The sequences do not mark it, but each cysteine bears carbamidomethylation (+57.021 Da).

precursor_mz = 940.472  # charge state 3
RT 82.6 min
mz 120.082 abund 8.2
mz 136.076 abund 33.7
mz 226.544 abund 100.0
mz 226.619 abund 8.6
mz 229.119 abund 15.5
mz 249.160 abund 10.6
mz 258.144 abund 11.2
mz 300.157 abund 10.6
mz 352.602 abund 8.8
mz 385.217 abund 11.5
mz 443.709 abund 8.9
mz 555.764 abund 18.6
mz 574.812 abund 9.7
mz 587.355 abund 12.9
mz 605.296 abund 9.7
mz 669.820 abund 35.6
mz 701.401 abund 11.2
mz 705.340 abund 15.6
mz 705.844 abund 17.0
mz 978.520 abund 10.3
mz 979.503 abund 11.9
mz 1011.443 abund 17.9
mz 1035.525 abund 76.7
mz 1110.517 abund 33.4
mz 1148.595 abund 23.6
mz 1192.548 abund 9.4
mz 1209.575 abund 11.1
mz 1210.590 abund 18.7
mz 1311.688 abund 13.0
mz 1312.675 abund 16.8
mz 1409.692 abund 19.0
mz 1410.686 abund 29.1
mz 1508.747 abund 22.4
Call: AFNESHPDIVVEAVYIGNYNALQQK, probability 0.90
Mods: none; Molecular formula: C127H191N33O40; Cleavages seen: 10 of 24; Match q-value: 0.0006; Observed mass: 2818.394 Da
Fragment ions: 587.36 [y5]; 701.40 [y6]; 1035.53 [y9]; 1148.60 [y10]; 574.81 [y10(2+)]; 1311.69 [y11]; 1011.44 [b9]; 1110.52 [b10]; 555.76 [b10(2+)]; 1209.58 [b11]; 605.30 [b11(2+)]; 669.82 [b12(2+)]; 1409.69 [b13]; 705.34 [b13(2+)]; 1508.75 [b14]; 258.14 [y2-NH3]; 1192.55 [b11-NH3]; 229.12 [internal DI]; 300.16 [internal VEA]; 120.08 [imm(F)]; 136.08 [imm(Y)]; 705.84 [b13(2+) isotope]; 1410.69 [b13 isotope]

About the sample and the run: Recorded for this sample: organism: Fervidobacterium sp; strain: DSM 21710; genome: CP126500. Protein digestion was performed with trypsin. Note that the instrument was Orbitrap Exploris 480.